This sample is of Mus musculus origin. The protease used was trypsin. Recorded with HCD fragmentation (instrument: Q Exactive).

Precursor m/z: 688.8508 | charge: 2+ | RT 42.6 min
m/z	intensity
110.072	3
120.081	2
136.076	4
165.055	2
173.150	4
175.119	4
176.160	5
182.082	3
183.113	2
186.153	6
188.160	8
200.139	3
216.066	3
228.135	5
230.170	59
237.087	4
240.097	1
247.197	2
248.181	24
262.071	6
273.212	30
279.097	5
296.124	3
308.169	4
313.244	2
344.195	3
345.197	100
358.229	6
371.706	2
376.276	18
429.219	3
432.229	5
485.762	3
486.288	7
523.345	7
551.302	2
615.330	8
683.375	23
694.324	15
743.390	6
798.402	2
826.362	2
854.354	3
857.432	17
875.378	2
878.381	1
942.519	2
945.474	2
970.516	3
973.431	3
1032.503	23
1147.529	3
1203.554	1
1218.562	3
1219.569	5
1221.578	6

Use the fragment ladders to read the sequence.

Precursor m/z 688.8508, charge 2+, neutral mass 1375.687 Da.

Starting from water plus a proton (19.018), the y series reads from the C-terminus:
y1 376.276: +357.258 = K(+229.16)
y2 523.345: +147.069 = F
y3 683.375: +160.030 = C(+57.02)
y4 798.402: +115.027 = D
y5 945.474: +147.072 = F
y6 1032.503: +87.029 = S
End of the y ladder to MH+: 344.19 = tentatively D, after taking off the terminal +229.16

The b-ion series, read from the N-terminus, with a start of 1.007 (one proton):
b1 345.197: +344.190 = tentatively D, after taking off the terminal +229.16
b2 432.229: +87.032 = S
b4 694.324: +262.095 = possibly D + F, or M + M
b5 854.354: +160.030 = C(+57.02)
MH+ - H2O - last b ion: 504.33 = possibly F + K(+229.16)

Together the steps give [gap 344.190]SFDC[Carbamidomethyl]FK[TMT6plex], with each open stretch written as its mass.

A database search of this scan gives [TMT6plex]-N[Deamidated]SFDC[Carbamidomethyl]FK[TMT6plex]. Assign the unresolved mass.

[TMT6plex]-N[Deamidated] accounts for the 344.190 gap (calc. 344.190).
The whole peptide comes to 1375.685 Da, against 1375.687 measured.

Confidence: 99%
Assignments: 120.081 (Imm-F); 230.170 (whole tag); 345.197 (b(1)); 376.276 (y(1)); 432.229 (b(2)); 523.345 (y(2)); 551.302 (a(3)); 683.375 (y(3)); 694.324 (b(4)); 798.402 (y(4)); 826.362 (a(5)); 854.354 (b(5)); 945.474 (y(5)); 1032.503 (y(6))